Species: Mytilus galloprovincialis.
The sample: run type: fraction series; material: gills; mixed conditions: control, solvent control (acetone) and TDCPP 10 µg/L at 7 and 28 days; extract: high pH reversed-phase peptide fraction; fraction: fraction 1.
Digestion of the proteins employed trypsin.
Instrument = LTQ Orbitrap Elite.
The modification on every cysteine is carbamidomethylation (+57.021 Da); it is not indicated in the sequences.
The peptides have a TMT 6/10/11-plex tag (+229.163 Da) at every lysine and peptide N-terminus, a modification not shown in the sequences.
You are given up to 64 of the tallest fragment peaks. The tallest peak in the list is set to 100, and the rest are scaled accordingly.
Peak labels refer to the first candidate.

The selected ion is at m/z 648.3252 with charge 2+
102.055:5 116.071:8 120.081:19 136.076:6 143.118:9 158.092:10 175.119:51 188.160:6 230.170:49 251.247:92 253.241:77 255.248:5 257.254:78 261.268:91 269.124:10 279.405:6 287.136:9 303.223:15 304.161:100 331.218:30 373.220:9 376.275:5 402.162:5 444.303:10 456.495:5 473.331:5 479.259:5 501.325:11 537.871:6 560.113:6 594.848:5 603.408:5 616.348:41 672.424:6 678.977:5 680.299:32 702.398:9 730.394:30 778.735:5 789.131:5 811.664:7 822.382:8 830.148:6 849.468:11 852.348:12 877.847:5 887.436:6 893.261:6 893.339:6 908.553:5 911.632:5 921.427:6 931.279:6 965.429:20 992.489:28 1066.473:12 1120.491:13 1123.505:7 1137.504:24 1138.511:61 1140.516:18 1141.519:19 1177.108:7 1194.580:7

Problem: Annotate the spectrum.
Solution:
Imm-E 102.055
Imm-F 120.081
y1-NH3 158.092
y1 175.119
cleaved tag 230.170
y2-NH3 287.136
a1 303.223
y2 304.161
b1 331.218
y3-NH3 402.162
b2 444.303
a3 473.331
b3 501.325
b4 616.348
y5 680.299
a5 702.398
b5 730.394
y7 852.348
y8 965.429
b7 992.489

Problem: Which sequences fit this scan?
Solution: TLGDNFDER - confident, 99%

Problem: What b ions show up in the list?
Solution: b1, b2, b3, b4, b5 and b7.